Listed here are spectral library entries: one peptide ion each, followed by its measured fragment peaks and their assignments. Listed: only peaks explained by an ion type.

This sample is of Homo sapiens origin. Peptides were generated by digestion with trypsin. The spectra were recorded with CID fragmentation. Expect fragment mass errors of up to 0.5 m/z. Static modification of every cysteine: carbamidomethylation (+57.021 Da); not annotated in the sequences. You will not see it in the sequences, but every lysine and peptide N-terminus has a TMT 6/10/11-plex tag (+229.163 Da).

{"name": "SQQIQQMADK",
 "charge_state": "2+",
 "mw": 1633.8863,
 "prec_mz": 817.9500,
 "productMz": [376.34, 377.32, 445.29, 491.39, 562.43, 563.43, 573.31, 574.27, 658.52, 686.39, 687.37, 693.40, 694.37, 809.78, 914.51, 931.44, 932.48, 933.58, 942.60, 943.55, 949.50, 950.49, 1062.65, 1073.63, 1074.60, 1144.66, 1145.65, 1190.75, 1191.71, 1242.67, 1259.66, 1260.66, 1318.77, 1319.72],
 "height": [0.942, 0.137, 0.094, 0.136, 0.163, 0.053, 0.337, 0.132, 0.102, 0.312, 0.176, 0.190, 0.084, 0.879, 0.057, 0.056, 0.206, 0.076, 0.197, 0.119, 0.210, 0.105, 0.155, 0.203, 0.175, 0.184, 0.165, 0.102, 0.073, 0.067, 1.000, 0.878, 0.083, 0.068],
 "ann": ["y1", "y1 13C", "b2", "y2", "y3", "y3 13C", "b3", "b3 13C", "a4", "b4", "b4 13C", "y4", "y4 13C", "precursor-NH3++", "a6", "y6-H2O", "y6-NH3", "y6-NH3 13C", "b6", "b6 13C", "y6", "y6 13C", "y7", "b7", "b7 13C", "b8", "b8 13C", "y8", "y8 13C", "b9-NH3", "b9", "b9 13C", "y9", "y9 13C"]}
Match probability: 0.99

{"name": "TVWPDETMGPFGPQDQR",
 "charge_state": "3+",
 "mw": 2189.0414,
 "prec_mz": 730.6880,
 "productMz": [303.30, 418.33, 430.35, 472.91, 501.35, 566.78, 586.39, 616.31, 623.94, 643.33, 644.34, 672.34, 700.31, 701.28, 713.41, 714.58, 774.50, 788.04, 828.59, 847.28, 944.46, 957.50, 958.48, 1001.49, 1002.49, 1040.54, 1041.60, 1058.51, 1059.60, 1132.56, 1189.58, 1190.56, 1246.67, 1247.63],
 "height": [0.176, 0.112, 0.108, 0.856, 1.000, 0.222, 0.611, 0.467, 0.566, 0.618, 0.119, 0.176, 0.988, 0.384, 0.476, 0.132, 0.272, 0.108, 0.121, 0.088, 0.741, 0.245, 0.093, 0.788, 0.373, 0.245, 0.085, 0.299, 0.111, 0.126, 0.598, 0.333, 0.423, 0.263],
 "ann": ["y2 or a1", "y3", "b2", "y8++", "y9++", "y10++", "b8-H2O++", "b3", "b9++", "y5", "y5 13C", "b10++", "y6", "y6 13C", "b4", "b4 13C", "b12++", "y14++", "b5", "y7", "y8 or b15++", "b6", "b6 13C", "y9", "y9 13C", "b7-H2O", "b7-H2O 13C", "b7", "b7 13C", "y10", "b8", "b8 13C", "b9", "b9 13C"]}
Match probability: 0.99

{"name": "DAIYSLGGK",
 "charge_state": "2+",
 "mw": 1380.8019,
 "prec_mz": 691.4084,
 "productMz": [345.30, 358.38, 376.23, 388.30, 415.36, 416.33, 417.23, 433.41, 490.38, 491.39, 501.37, 529.35, 530.39, 586.38, 587.29, 603.39, 604.39, 682.21, 779.42, 780.37, 853.49, 854.49, 864.52, 874.58, 892.57, 949.66, 966.58, 967.60, 1006.54, 1037.65, 1038.68],
 "height": [0.303, 0.073, 0.327, 0.148, 0.074, 0.490, 0.092, 0.145, 0.744, 0.141, 0.192, 0.905, 0.162, 0.244, 0.072, 0.305, 0.077, 0.513, 0.329, 0.120, 1.000, 0.304, 0.078, 0.201, 0.273, 0.118, 0.330, 0.136, 0.165, 0.390, 0.153],
 "ann": ["b1", "y1-H2O", "y1", "a2", "y2-H2O", "b2", "b2 13C", "y2", "y3", "y3 13C", "a3", "b3", "b3 13C", "y4-NH3", "y4-NH3 13C", "y4", "y4 13C", "precursor-H2O++", "b5", "b5 13C", "y6", "y6 13C", "a6", "b6-H2O", "b6", "b7 or y7-NH3", "y7", "y7 13C", "b8", "y8", "y8 13C"]}
Match probability: 0.99

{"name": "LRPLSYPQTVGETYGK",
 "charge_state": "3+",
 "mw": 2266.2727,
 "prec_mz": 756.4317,
 "productMz": [376.30, 433.30, 434.34, 593.11, 596.37, 634.56, 643.60, 654.91, 684.08, 691.45, 693.08, 697.41, 698.41, 721.67, 750.74, 786.20, 826.48, 827.64, 836.69, 865.43, 883.66, 884.57, 909.23, 918.26, 946.81, 959.59, 982.55, 983.63, 1083.73, 1084.62, 1184.80, 1185.81, 1285.81],
 "height": [0.059, 0.305, 0.104, 0.268, 0.350, 0.302, 0.495, 0.098, 0.320, 0.037, 0.571, 0.363, 0.141, 0.314, 0.271, 0.574, 0.094, 0.181, 0.409, 0.043, 1.000, 0.610, 0.187, 0.261, 0.108, 0.138, 0.125, 0.068, 0.065, 0.047, 0.078, 0.042, 0.049],
 "ann": ["y1", "y2", "y2 13C", "b8++", "y3 or b3", "b9-H2O++", "b9++", "y10++", "b10-H2O++", "b4-H2O", "b10++", "y4", "y4 13C", "b11++", "precursor-H2O+++", "b12++", "y5", "b13-H2O++ or y13-H2O++", "y13++ or b13++", "y6-H2O", "y6", "y6 13C", "b14-H2O++", "b14++", "b15++", "b6", "y7", "y7 13C", "y8", "y8 13C", "b8", "b8 13C", "b9"]}
Match probability: 0.99